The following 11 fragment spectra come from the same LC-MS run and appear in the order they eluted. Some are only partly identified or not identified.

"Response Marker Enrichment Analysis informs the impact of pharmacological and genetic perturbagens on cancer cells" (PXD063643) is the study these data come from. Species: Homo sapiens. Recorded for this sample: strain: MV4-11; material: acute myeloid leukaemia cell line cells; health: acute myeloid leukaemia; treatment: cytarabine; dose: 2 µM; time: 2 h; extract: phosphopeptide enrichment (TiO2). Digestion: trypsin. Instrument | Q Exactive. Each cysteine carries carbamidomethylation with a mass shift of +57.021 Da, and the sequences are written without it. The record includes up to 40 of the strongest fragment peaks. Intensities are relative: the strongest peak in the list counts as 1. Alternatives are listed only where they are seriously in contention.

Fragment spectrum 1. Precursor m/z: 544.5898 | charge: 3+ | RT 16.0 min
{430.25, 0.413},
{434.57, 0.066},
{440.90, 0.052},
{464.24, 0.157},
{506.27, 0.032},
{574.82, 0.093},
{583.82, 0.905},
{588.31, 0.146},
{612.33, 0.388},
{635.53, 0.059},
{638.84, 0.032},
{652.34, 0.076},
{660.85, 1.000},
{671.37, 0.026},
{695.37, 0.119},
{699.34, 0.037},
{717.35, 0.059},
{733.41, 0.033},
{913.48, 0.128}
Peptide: GSS(ph)PGPRPVEGTPASR
Confidence: good, 85%
Runners-up: nothing close
Matched peaks:
{430.25, 0.413} (none),
{434.57, 0.066} (none),
{440.90, 0.052} (none),
{464.24, 0.157} (none),
{506.27, 0.032} (none),
{574.82, 0.093} (y11-H2O++),
{583.82, 0.905} (y11++),
{588.31, 0.146} (y6),
{612.33, 0.388} (y12++),
{635.53, 0.059} (none),
{638.84, 0.032} (none),
{652.34, 0.076} (y13-NH3++),
{660.85, 1.000} (y13++),
{671.37, 0.026} (none),
{695.37, 0.119} (y14-H3PO4++),
{699.34, 0.037} (y7-H2O),
{717.35, 0.059} (y7),
{733.41, 0.033} (none),
{913.48, 0.128} (y9)

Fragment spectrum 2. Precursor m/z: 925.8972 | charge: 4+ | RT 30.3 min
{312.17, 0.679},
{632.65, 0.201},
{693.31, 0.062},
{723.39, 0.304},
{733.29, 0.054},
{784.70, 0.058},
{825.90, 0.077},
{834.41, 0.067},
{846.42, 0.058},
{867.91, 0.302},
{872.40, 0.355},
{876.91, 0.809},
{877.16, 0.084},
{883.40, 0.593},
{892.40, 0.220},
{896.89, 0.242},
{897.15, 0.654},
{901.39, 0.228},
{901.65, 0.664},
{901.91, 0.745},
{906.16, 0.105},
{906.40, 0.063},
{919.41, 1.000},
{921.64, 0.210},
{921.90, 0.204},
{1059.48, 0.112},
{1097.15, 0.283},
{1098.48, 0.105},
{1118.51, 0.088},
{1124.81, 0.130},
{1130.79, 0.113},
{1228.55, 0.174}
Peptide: KS(ph)SFNVSDVARPEAAGS(ph)PPEEGGCTEGTPAKDHR
Confidence: speculative, 15%
Runners-up: KSSFNVS(ph)DVARPEAAGS(ph)PPEEGGCTEGTPAKDHR [speculative, 15%]; KSS(ph)FNVSDVARPEAAGS(ph)PPEEGGCTEGTPAKDHR [speculative, 15%]
Matched peaks for the first candidate:
{312.17, 0.679} (y2),
{632.65, 0.201} (none),
{693.31, 0.062} (y13++),
{723.39, 0.304} (y6),
{733.29, 0.054} (none),
{784.70, 0.058} (none),
{825.90, 0.077} (none),
{834.41, 0.067} (none),
{846.42, 0.058} (none),
{867.91, 0.302} (none),
{872.40, 0.355} (none),
{876.91, 0.809} (none),
{877.16, 0.084} (none),
{883.40, 0.593} (b17-H3PO4++),
{892.40, 0.220} (none),
{896.89, 0.242} (none),
{897.15, 0.654} (none),
{901.39, 0.228} (prec-H3PO4++++),
{901.65, 0.664} (none),
{901.91, 0.745} (none),
{906.16, 0.105} (none),
{906.40, 0.063} (none),
{919.41, 1.000} (y17++),
{921.64, 0.210} (prec-NH3++++),
{921.90, 0.204} (none),
{1059.48, 0.112} (none),
{1097.15, 0.283} (none),
{1098.48, 0.105} (none),
{1118.51, 0.088} (none),
{1124.81, 0.130} (none),
{1130.79, 0.113} (none),
{1228.55, 0.174} (none)

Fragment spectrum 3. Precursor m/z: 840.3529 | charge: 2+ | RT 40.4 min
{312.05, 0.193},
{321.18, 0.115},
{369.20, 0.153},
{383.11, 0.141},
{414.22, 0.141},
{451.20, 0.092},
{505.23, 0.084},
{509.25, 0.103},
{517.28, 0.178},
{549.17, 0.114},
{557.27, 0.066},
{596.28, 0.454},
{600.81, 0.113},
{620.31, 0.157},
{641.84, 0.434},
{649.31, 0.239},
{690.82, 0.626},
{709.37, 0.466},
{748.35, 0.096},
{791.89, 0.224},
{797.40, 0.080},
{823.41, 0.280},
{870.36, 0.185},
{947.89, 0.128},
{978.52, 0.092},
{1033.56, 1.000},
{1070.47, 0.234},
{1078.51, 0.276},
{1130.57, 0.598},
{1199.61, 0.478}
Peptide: SNT(ph)PS(ph)PLNLSSTSSK
Confidence: good, 95%
Runners-up: nothing close
Matched peaks:
{312.05, 0.193} (none),
{321.18, 0.115} (y3),
{369.20, 0.153} (none),
{383.11, 0.141} (none),
{414.22, 0.141} (none),
{451.20, 0.092} (none),
{505.23, 0.084} (none),
{509.25, 0.103} (y5),
{517.28, 0.178} (y10++),
{549.17, 0.114} (b5-H3PO4),
{557.27, 0.066} (none),
{596.28, 0.454} (y6),
{600.81, 0.113} (none),
{620.31, 0.157} (none),
{641.84, 0.434} (none),
{649.31, 0.239} (y12++),
{690.82, 0.626} (y13-H3PO4++),
{709.37, 0.466} (y7),
{748.35, 0.096} (none),
{791.89, 0.224} (none),
{797.40, 0.080} (none),
{823.41, 0.280} (y8),
{870.36, 0.185} (none),
{947.89, 0.128} (none),
{978.52, 0.092} (none),
{1033.56, 1.000} (y10),
{1070.47, 0.234} (none),
{1078.51, 0.276} (none),
{1130.57, 0.598} (none),
{1199.61, 0.478} (y12-H3PO4)

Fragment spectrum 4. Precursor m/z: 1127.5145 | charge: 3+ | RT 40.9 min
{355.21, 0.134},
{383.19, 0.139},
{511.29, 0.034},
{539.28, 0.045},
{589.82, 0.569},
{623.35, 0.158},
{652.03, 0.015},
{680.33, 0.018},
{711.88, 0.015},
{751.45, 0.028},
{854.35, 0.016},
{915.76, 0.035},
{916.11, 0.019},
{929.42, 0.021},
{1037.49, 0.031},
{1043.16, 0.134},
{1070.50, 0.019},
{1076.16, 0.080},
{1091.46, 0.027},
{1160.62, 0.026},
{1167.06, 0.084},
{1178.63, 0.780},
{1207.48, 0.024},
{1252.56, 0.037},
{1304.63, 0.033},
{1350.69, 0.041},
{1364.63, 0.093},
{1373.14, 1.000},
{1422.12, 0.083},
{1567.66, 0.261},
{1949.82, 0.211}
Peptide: GVPNGIPAEDSEQLAS(ph)GQEAGDPGCLKPLHEK
Confidence: tentative, 50%
Runners-up: GVPNGIPAEDS(ph)EQLASGQEAGDPGCLKPLHEK [speculative, 10%]
Matched peaks for the first candidate:
{355.21, 0.134} (none),
{383.19, 0.139} (none),
{511.29, 0.034} (none),
{539.28, 0.045} (none),
{589.82, 0.569} (y10++),
{623.35, 0.158} (y5),
{652.03, 0.015} (none),
{680.33, 0.018} (none),
{711.88, 0.015} (none),
{751.45, 0.028} (y6),
{854.35, 0.016} (none),
{915.76, 0.035} (none),
{916.11, 0.019} (none),
{929.42, 0.021} (none),
{1037.49, 0.031} (b11),
{1043.16, 0.134} (none),
{1070.50, 0.019} (none),
{1076.16, 0.080} (none),
{1091.46, 0.027} (none),
{1160.62, 0.026} (y10-H2O),
{1167.06, 0.084} (y22-H3PO4++),
{1178.63, 0.780} (y10),
{1207.48, 0.024} (none),
{1252.56, 0.037} (none),
{1304.63, 0.033} (none),
{1350.69, 0.041} (y12),
{1364.63, 0.093} (none),
{1373.14, 1.000} (y26-H3PO4++),
{1422.12, 0.083} (y26++),
{1567.66, 0.261} (none),
{1949.82, 0.211} (none)

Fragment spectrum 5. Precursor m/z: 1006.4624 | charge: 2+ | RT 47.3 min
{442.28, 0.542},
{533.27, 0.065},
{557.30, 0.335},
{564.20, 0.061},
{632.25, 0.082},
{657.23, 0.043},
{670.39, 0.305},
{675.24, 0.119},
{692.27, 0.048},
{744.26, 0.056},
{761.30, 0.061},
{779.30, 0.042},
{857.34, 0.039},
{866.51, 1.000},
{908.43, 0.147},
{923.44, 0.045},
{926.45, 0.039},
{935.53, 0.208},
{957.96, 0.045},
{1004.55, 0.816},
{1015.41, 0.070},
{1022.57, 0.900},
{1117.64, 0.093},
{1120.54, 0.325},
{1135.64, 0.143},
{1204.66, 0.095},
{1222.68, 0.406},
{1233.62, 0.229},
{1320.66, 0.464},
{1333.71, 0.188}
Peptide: AGM(ox)SSNQSISS(ph)PVLDAVPR
Confidence: good, 95%
Runners-up: nothing close
Matched peaks:
{442.28, 0.542} (y4),
{533.27, 0.065} (none),
{557.30, 0.335} (y5),
{564.20, 0.061} (b6),
{632.25, 0.082} (none),
{657.23, 0.043} (none),
{670.39, 0.305} (y6),
{675.24, 0.119} (b7-NH3),
{692.27, 0.048} (b7),
{744.26, 0.056} (none),
{761.30, 0.061} (none),
{779.30, 0.042} (b8),
{857.34, 0.039} (none),
{866.51, 1.000} (y8),
{908.43, 0.147} (none),
{923.44, 0.045} (none),
{926.45, 0.039} (none),
{935.53, 0.208} (y9-H3PO4),
{957.96, 0.045} (none),
{1004.55, 0.816} (none),
{1015.41, 0.070} (none),
{1022.57, 0.900} (y10-H3PO4),
{1117.64, 0.093} (none),
{1120.54, 0.325} (y10),
{1135.64, 0.143} (y11-H3PO4),
{1204.66, 0.095} (none),
{1222.68, 0.406} (y12-H3PO4),
{1233.62, 0.229} (y11),
{1320.66, 0.464} (y12),
{1333.71, 0.188} (none)

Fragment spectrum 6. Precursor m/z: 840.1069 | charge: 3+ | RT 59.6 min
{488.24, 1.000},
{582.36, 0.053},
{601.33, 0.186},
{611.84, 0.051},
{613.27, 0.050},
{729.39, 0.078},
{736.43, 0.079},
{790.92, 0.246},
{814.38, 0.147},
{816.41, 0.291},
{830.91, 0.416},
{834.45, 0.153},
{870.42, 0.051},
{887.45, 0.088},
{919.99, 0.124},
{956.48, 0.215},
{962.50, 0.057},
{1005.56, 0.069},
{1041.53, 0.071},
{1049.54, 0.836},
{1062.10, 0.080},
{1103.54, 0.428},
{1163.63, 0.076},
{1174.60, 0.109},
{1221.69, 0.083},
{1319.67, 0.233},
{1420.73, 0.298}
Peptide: GGALLAVKPLGPTAAFS(ph)ASQIPSER
Confidence: good, 90%
Runners-up: nothing close
Matched peaks:
{488.24, 1.000} (y4),
{582.36, 0.053} (b7),
{601.33, 0.186} (y5),
{611.84, 0.051} (none),
{613.27, 0.050} (none),
{729.39, 0.078} (y6),
{736.43, 0.079} (none),
{790.92, 0.246} (none),
{814.38, 0.147} (none),
{816.41, 0.291} (y7),
{830.91, 0.416} (none),
{834.45, 0.153} (prec-NH3+++),
{870.42, 0.051} (y8-NH3),
{887.45, 0.088} (y8),
{919.99, 0.124} (y18-H3PO4++),
{956.48, 0.215} (y9-H3PO4),
{962.50, 0.057} (none),
{1005.56, 0.069} (none),
{1041.53, 0.071} (none),
{1049.54, 0.836} (none),
{1062.10, 0.080} (none),
{1103.54, 0.428} (y10-H3PO4),
{1163.63, 0.076} (none),
{1174.60, 0.109} (y11-H3PO4),
{1221.69, 0.083} (none),
{1319.67, 0.233} (none),
{1420.73, 0.298} (none)

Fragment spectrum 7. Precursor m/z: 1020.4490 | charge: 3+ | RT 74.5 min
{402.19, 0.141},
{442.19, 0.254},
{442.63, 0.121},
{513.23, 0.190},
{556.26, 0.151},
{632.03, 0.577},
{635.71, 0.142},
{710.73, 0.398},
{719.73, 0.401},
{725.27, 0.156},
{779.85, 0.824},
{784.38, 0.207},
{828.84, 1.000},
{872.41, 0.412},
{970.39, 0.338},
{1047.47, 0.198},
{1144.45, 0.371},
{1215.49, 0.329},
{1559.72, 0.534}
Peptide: QAWMGPICQLAFPGTGEASSGSTDAQS(ph)PK
Confidence: tentative, 45%
Runners-up: QAWMGPICQLAFPGTGEASSGS(ph)TDAQSPK [speculative, 10%]; QAWMGPICQLAFPGTGEASSGST(ph)DAQSPK [speculative, 5%]
Matched peaks for the first candidate:
{402.19, 0.141} (none),
{442.19, 0.254} (none),
{442.63, 0.121} (none),
{513.23, 0.190} (internal PGTGEA),
{556.26, 0.151} (none),
{632.03, 0.577} (none),
{635.71, 0.142} (none),
{710.73, 0.398} (none),
{719.73, 0.401} (none),
{725.27, 0.156} (none),
{779.85, 0.824} (y17-H3PO4++),
{784.38, 0.207} (b7),
{828.84, 1.000} (y17++),
{872.41, 0.412} (y9-H3PO4),
{970.39, 0.338} (y9),
{1047.47, 0.198} (none),
{1144.45, 0.371} (y11),
{1215.49, 0.329} (y12),
{1559.72, 0.534} (none)

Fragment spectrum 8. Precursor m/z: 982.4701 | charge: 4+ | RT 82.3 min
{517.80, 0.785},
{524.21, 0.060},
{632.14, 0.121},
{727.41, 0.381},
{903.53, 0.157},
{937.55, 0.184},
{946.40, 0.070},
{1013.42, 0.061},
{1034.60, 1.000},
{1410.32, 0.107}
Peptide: none found

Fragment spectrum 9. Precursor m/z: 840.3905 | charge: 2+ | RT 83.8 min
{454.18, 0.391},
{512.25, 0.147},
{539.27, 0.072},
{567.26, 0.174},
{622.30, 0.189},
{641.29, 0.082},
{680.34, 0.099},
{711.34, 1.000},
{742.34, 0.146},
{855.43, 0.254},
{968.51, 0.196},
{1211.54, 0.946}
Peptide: EEPIY(ph)IITEYMAK
Confidence: good, 90%
Runners-up: nothing close
Matched peaks:
{454.18, 0.391} (none),
{512.25, 0.147} (y4),
{539.27, 0.072} (none),
{567.26, 0.174} (internal PIY(ph)I),
{622.30, 0.189} (none),
{641.29, 0.082} (y5),
{680.34, 0.099} (internal PIY(ph)II),
{711.34, 1.000} (y11++),
{742.34, 0.146} (y6),
{855.43, 0.254} (y7),
{968.51, 0.196} (y8),
{1211.54, 0.946} (y9)

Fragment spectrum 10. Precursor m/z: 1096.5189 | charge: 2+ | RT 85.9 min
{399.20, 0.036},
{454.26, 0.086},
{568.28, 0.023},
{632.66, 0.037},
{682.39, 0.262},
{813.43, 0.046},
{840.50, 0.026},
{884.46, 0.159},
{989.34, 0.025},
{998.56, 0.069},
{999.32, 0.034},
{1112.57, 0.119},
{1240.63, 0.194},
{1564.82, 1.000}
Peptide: MVVS(ph)MPNLQDIAMPELAPR
Confidence: good, 90%
Runners-up: nothing close
Matched peaks:
{399.20, 0.036} (b4-H3PO4),
{454.26, 0.086} (none),
{568.28, 0.023} (none),
{632.66, 0.037} (none),
{682.39, 0.262} (y6),
{813.43, 0.046} (y7),
{840.50, 0.026} (none),
{884.46, 0.159} (y8),
{989.34, 0.025} (none),
{998.56, 0.069} (none),
{999.32, 0.034} (none),
{1112.57, 0.119} (y10),
{1240.63, 0.194} (y11),
{1564.82, 1.000} (y14)

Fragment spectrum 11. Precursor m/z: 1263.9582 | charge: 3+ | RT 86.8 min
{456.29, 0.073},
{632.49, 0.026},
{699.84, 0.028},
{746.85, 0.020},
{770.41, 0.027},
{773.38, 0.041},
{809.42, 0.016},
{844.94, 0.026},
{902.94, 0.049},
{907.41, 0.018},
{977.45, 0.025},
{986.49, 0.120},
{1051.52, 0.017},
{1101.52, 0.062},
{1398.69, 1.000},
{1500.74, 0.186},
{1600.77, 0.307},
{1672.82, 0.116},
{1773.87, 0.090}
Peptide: RPSS(ph)VGELASLGQELQAITTATTPSLDSEGQEPALR
Confidence: speculative, 20%
Runners-up: RPS(ph)SVGELASLGQELQAITTATTPSLDSEGQEPALR [speculative, 20%]; RPSSVGELASLGQELQAIT(ph)TATTPSLDSEGQEPALR [speculative, 5%]
Matched peaks for the first candidate:
{456.29, 0.073} (y4),
{632.49, 0.026} (none),
{699.84, 0.028} (y13++),
{746.85, 0.020} (none),
{770.41, 0.027} (y7),
{773.38, 0.041} (none),
{809.42, 0.016} (none),
{844.94, 0.026} (none),
{902.94, 0.049} (none),
{907.41, 0.018} (none),
{977.45, 0.025} (b9),
{986.49, 0.120} (y9),
{1051.52, 0.017} (b20-NH3++),
{1101.52, 0.062} (y10),
{1398.69, 1.000} (y13),
{1500.74, 0.186} (none),
{1600.77, 0.307} (y15),
{1672.82, 0.116} (none),
{1773.87, 0.090} (none)